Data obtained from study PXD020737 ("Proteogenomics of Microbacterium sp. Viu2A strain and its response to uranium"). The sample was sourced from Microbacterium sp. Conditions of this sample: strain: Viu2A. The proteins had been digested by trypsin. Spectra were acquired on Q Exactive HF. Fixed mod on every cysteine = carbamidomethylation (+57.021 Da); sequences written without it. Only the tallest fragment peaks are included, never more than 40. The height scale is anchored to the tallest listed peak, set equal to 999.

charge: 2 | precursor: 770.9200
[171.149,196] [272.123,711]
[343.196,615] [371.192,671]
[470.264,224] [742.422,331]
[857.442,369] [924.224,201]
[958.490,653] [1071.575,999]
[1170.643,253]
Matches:
1) GVDVVLTDASPAQLR - 90%
Chemical formula: C66H113N19O23
Calculated mass: 1539.8257 Da
Matched intensity: 92%
Assignments: 1071.58 is y10, 272.12 is b3, 371.19 is b4, 958.49 is y9, 343.20 is a4, 857.44 is y8, 742.42 is y7, 1170.64 is y11, 470.26 is b5